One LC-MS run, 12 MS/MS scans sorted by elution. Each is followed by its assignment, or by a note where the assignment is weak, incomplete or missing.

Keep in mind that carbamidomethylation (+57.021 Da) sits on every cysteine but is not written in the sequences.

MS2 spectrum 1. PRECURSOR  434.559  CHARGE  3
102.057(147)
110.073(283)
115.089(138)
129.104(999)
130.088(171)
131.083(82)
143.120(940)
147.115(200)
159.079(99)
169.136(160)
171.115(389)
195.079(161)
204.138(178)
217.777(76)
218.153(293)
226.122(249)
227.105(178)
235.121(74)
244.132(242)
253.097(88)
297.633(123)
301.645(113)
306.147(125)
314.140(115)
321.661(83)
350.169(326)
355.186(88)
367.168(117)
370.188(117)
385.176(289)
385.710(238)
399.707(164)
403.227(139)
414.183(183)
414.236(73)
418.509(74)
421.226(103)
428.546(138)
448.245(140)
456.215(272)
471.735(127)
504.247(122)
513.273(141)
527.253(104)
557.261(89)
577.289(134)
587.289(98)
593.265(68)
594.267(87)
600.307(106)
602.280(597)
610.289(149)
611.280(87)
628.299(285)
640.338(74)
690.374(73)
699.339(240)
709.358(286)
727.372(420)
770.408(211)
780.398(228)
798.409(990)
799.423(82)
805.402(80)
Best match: KTEHDLETEAK selected as M+1
Estimated confidence: 98%
Calculated monoisotopic mass: 1299.6307 Da | Explained intensity: 25% | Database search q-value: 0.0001
Peak labels:
m/z 147.115: y1
m/z 218.153: y2
m/z 448.245: y4
m/z 577.289: y5
m/z 690.374: y6
m/z 805.402: y7
m/z 471.735: y8^2
m/z 611.280: b5
m/z 306.147: b5^2
m/z 129.104: y1-H2O
m/z 130.088: y1-NH3
m/z 527.253: y9-H2O^2
m/z 297.633: b5-NH3^2
m/z 428.546: prec-NH3^3
m/z 102.057: imm E
m/z 110.073: imm H

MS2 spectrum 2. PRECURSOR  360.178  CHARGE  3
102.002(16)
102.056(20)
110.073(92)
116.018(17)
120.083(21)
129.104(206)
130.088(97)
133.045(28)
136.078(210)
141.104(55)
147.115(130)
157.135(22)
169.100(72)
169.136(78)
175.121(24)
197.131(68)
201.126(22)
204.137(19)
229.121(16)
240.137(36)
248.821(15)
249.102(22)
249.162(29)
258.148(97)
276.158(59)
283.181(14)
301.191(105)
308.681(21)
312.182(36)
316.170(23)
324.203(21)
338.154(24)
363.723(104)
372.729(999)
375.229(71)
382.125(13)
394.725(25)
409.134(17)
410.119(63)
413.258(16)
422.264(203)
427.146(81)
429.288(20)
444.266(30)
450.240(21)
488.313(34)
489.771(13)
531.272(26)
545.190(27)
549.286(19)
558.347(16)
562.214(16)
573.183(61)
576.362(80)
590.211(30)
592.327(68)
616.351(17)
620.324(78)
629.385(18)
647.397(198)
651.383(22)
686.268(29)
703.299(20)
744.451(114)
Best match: CEHYLVEK selected as M+1
Estimated confidence: 99%
Calculated monoisotopic mass: 1076.4961 Da | Explained intensity: 30% | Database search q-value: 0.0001
Peak labels:
m/z 147.115: y1
m/z 276.158: y2
m/z 375.229: y3
m/z 488.313: y4
m/z 651.383: y5
m/z 394.725: y6^2
m/z 427.146: b3
m/z 590.211: b4
m/z 703.299: b5
m/z 129.104: y1-H2O
m/z 130.088: y1-NH3
m/z 258.148: y2-H2O
m/z 450.240: y7-H2O^2
m/z 409.134: b3-H2O
m/z 133.045: a1
m/z 562.214: a4
m/z 102.056: imm E
m/z 110.073: imm H
m/z 136.078: imm Y

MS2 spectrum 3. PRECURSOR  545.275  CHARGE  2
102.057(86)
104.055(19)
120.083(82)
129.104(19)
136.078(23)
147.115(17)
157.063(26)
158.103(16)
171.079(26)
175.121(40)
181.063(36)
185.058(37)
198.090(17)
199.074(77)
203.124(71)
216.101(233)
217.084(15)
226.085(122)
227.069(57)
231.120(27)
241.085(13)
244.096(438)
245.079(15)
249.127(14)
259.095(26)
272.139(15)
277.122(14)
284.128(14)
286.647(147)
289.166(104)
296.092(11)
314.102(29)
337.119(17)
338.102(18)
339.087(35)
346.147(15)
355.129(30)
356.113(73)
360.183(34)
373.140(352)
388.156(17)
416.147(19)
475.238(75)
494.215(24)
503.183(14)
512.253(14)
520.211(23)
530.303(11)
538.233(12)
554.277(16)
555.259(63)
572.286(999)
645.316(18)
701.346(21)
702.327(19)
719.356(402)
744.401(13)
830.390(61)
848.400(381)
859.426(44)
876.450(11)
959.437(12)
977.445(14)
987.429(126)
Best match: MVDVN[Deamidated]TQGPK
Estimated confidence: 35%
Peak labels:
m/z 147.115: y1
m/z 530.303: y5
m/z 645.316: y6
m/z 744.401: y7
m/z 859.426: y8
m/z 231.120: b2
m/z 346.147: b3
m/z 129.104: y1-H2O
m/z 203.124: a2
m/z 104.055: imm M

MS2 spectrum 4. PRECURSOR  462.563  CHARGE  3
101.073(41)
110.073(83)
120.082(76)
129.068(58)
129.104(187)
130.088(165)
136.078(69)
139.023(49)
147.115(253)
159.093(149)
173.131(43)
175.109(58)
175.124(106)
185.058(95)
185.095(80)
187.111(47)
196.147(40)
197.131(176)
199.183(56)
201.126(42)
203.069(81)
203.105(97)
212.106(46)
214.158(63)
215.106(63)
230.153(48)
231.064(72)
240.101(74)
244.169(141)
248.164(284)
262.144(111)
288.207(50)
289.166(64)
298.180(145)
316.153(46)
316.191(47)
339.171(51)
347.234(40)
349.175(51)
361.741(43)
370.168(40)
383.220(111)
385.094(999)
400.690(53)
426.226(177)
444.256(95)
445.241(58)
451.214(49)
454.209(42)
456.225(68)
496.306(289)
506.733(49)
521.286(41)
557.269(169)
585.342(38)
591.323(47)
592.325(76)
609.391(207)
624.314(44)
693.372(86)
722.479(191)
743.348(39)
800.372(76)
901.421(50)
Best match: QLNQTGWMHNR selected as M+1
Estimated confidence: 99%
Calculated monoisotopic mass: 1383.6466 Da | Explained intensity: 19% | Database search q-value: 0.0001
Peak labels:
m/z 289.166: y2
m/z 426.226: y3
m/z 557.269: y4
m/z 743.348: y5
m/z 800.372: y6
m/z 400.690: y6^2
m/z 901.421: y7
m/z 451.214: y7^2
m/z 506.733: y8-NH3^2
m/z 339.171: b3-NH3
m/z 624.314: b6-H2O
m/z 101.073: a1
m/z 214.158: a2
m/z 456.225: prec-H2O^3
m/z 110.073: imm H
m/z 159.093: imm W

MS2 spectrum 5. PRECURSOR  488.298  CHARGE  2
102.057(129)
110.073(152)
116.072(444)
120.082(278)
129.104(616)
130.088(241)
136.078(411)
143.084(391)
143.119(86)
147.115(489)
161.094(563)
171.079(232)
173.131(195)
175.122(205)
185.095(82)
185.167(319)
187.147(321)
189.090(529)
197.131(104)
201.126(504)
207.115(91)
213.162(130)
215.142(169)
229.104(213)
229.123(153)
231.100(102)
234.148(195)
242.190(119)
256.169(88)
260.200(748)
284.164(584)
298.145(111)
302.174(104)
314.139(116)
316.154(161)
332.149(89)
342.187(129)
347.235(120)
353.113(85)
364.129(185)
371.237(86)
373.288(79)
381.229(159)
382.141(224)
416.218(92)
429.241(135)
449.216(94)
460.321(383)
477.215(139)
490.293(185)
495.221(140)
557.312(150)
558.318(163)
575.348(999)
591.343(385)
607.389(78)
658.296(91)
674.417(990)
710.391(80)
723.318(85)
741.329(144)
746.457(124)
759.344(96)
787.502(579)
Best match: STLVN[Deamidated]SILK
Estimated confidence: 99%
Calculated monoisotopic mass: 974.5648 Da | Explained intensity: 61% | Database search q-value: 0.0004
Peak labels:
m/z 147.115: y1
m/z 260.200: y2
m/z 373.288: y3
m/z 460.321: y4
m/z 575.348: y5
m/z 674.417: y6
m/z 787.502: y7
m/z 189.090: b2
m/z 302.174: b3
m/z 129.104: y1-H2O
m/z 130.088: y1-NH3
m/z 242.190: y2-H2O
m/z 558.318: y5-NH3
m/z 171.079: b2-H2O
m/z 284.164: b3-H2O
m/z 161.094: a2
m/z 173.131: internal-SI-CO
m/z 185.167: internal-LV-CO
m/z 187.147: internal-TL-CO
m/z 197.131: internal-TL-H2O
m/z 201.126: internal-SI
m/z 213.162: internal-LV
m/z 215.142: internal-TL
m/z 298.145: internal-N[Deamidated]SI-H2O
m/z 316.154: internal-N[Deamidated]SI
m/z 429.241: internal-TLVN[Deamidated]

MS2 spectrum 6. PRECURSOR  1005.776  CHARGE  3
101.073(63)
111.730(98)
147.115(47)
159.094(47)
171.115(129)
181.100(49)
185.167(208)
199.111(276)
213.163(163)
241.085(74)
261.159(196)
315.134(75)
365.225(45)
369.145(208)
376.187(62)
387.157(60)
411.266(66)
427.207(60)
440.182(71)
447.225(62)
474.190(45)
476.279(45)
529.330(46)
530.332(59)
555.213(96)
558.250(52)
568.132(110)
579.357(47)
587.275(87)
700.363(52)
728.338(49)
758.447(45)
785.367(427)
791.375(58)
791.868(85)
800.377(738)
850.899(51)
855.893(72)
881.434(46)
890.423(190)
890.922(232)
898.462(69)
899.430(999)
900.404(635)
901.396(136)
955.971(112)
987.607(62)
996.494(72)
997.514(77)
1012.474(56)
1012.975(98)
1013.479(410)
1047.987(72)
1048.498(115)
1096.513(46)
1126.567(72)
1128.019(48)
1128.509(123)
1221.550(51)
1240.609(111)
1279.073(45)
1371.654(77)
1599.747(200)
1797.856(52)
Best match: EEQADWCAGNGVEMEM[Oxidation]LHDTDLTFAK selected as M+2
Estimated confidence: 25%
Competing matches: EEQADWCAGNGVEM[Oxidation]EMLHDTDLTFAK selected as M+2 [20%]; EEQADWCAGN[Deamidated]GVEM[Oxidation]EMLHDTDLTFAK selected as M+1 [15%]
Peak labels for the leading candidate:
m/z 147.115: y1
m/z 365.225: y3
m/z 579.357: y5
m/z 1012.474: y18^2
m/z 1047.987: y19^2
m/z 1128.019: y20^2
m/z 387.157: b3
m/z 447.225: y8-NH3^2
m/z 241.085: b2-H2O
m/z 369.145: b3-H2O
m/z 440.182: b4-H2O
m/z 555.213: b5-H2O
m/z 101.073: imm Q
m/z 159.094: imm W
m/z 1012.975: y18^2 13C
m/z 1013.479: y18^2 13C2

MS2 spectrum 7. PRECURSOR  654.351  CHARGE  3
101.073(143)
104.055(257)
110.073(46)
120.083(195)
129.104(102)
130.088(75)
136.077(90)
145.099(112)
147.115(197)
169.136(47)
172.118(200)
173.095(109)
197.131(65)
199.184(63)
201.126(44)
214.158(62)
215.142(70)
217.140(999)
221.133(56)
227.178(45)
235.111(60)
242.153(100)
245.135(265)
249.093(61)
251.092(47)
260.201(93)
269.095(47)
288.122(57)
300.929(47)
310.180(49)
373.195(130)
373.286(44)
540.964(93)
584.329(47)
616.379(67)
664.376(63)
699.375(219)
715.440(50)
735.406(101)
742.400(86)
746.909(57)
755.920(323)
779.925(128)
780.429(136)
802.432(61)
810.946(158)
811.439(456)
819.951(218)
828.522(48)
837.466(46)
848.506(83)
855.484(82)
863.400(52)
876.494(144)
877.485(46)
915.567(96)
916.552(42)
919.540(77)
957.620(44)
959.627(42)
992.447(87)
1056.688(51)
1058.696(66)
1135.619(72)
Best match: FSGHSILLLEQDFYYK selected as M+1
Estimated confidence: 80%
Peak labels:
m/z 147.115: y1
m/z 310.180: y2
m/z 863.400: y6
m/z 992.447: y7
m/z 235.111: b2
m/z 742.400: b7
m/z 855.484: b8
m/z 129.104: y1-H2O
m/z 130.088: y1-NH3
m/z 837.466: b8-H2O
m/z 101.073: imm Q
m/z 110.073: imm H
m/z 120.083: imm F
m/z 136.077: imm Y

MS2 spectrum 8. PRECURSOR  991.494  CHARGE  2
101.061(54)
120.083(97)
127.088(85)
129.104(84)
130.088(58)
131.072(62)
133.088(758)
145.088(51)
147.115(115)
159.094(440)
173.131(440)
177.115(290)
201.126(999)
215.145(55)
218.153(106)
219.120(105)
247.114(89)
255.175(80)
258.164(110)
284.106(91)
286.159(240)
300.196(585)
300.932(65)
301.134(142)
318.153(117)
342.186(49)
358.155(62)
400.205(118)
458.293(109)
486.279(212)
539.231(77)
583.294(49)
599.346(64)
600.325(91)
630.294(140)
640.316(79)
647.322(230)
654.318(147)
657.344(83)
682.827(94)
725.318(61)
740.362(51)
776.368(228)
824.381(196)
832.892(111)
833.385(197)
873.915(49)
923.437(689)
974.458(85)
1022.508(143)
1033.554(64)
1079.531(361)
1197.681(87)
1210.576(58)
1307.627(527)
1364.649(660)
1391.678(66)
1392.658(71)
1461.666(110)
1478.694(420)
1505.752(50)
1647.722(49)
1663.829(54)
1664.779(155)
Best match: no confident match

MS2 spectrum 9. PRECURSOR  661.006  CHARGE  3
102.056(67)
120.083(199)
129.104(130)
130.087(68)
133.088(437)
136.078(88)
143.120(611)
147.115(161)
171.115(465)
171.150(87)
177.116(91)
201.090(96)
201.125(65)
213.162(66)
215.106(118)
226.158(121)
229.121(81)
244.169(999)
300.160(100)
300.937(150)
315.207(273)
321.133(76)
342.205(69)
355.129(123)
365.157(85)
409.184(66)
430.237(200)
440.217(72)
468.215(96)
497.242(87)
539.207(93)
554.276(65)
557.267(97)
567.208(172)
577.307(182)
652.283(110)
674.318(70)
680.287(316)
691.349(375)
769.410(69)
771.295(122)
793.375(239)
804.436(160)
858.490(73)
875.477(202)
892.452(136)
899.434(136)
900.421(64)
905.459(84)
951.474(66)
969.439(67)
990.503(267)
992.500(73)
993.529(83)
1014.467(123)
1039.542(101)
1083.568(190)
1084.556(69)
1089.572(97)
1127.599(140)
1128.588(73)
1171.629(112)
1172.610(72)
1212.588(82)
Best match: none found

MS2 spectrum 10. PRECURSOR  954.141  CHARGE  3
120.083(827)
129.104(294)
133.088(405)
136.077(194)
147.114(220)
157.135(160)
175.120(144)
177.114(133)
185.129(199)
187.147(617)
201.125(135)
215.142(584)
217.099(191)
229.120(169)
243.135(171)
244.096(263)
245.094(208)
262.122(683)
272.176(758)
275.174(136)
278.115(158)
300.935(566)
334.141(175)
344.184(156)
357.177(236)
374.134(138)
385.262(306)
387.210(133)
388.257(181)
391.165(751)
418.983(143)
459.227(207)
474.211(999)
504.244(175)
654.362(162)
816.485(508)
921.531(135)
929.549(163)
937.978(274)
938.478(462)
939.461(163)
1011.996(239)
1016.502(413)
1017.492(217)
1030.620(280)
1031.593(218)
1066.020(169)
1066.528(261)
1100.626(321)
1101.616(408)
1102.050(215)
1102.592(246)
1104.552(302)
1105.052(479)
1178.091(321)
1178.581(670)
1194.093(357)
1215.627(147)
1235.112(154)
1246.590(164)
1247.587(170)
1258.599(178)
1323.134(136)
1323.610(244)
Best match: FNELFGEFPTMDSKDPELMEILQK selected as M+2
Estimated confidence: 90%
Calculated monoisotopic mass: 2857.3554 Da | Explained intensity: 33% | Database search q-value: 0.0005
Peak labels:
m/z 147.114: y1
m/z 275.174: y2
m/z 388.257: y3
m/z 1100.626: y9
m/z 1215.627: y10
m/z 937.978: y16^2
m/z 1104.552: y19^2
m/z 1178.091: y20^2
m/z 262.122: b2
m/z 391.165: b3
m/z 504.244: b4
m/z 129.104: y1-H2O
m/z 245.094: b2-NH3
m/z 374.134: b3-NH3
m/z 334.141: internal-FGE
m/z 357.177: internal-NEL
m/z 120.083: imm F
m/z 938.478: y16^2 13C
m/z 1105.052: y19^2 13C

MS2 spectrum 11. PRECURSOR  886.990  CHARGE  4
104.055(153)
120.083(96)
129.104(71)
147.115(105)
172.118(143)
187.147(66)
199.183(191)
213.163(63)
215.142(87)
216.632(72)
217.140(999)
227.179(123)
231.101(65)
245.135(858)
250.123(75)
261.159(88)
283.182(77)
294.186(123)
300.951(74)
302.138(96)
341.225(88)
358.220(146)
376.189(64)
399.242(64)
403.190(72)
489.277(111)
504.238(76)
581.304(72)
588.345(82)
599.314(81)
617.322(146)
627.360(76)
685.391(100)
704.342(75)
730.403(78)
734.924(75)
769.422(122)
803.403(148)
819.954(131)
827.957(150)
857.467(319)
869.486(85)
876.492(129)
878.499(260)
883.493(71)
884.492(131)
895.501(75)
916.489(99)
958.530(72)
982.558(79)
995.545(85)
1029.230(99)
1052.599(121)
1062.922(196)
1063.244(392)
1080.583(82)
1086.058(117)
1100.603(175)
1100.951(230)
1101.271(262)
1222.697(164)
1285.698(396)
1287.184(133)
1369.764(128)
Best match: MLITTTEAIPGKEYEVIGEVFGLTTQSKNVFK selected as M+1
Estimated confidence: 90%
Calculated monoisotopic mass: 3542.8582 Da | Explained intensity: 57% | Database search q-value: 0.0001
Peak labels:
m/z 147.115: y1
m/z 294.186: y2
m/z 1052.599: y9
m/z 1222.697: y11
m/z 1369.764: y12
m/z 685.391: y12^2
m/z 734.924: y13^2
m/z 827.957: y15^2
m/z 884.492: y16^2
m/z 1285.698: y23^2
m/z 857.467: y23^3
m/z 995.545: y27^3
m/z 1029.230: y28^3
m/z 1100.603: y30^3
m/z 245.135: b2
m/z 358.220: b3
m/z 129.104: y1-H2O
m/z 217.140: a2
m/z 187.147: internal-IT-CO
m/z 199.183: internal-LI-CO
m/z 213.163: internal-VI
m/z 215.142: internal-IT
m/z 227.179: internal-LI
m/z 231.101: internal-TE
m/z 283.182: internal-PGK
m/z 302.138: internal-TEA
m/z 376.189: internal-EVF
m/z 403.190: internal-TTEA
m/z 104.055: imm M
m/z 120.083: imm F

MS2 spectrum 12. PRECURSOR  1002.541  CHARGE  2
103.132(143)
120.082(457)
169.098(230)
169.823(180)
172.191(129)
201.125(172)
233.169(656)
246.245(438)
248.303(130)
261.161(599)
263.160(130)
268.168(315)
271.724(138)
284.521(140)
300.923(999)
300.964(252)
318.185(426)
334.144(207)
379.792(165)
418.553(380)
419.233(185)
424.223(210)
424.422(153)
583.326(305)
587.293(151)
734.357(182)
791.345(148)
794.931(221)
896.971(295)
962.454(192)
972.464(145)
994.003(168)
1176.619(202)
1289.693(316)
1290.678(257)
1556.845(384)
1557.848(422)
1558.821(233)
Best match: IFGEPAVIETLVFYYNK selected as M+1
Estimated confidence: 90%
Calculated monoisotopic mass: 2002.0452 Da | Explained intensity: 41% | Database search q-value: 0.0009
Peak labels:
m/z 424.223: y3
m/z 587.293: y4
m/z 734.357: y5
m/z 1289.693: y10
m/z 1556.845: y13
m/z 261.161: b2
m/z 318.185: b3
m/z 233.169: a2
m/z 268.168: internal-PAV
m/z 334.144: internal-FGE
m/z 120.082: imm F
m/z 1557.848: y13 13C

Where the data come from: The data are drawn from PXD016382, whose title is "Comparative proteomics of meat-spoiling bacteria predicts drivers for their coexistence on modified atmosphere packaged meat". Conditions of this sample: material: bacterial cells; medium: meat simulation medium; time: exponential growth phase. Digestion of the proteins employed trypsin. MS2 spectra: HCD, acquired on Q Exactive HF-X.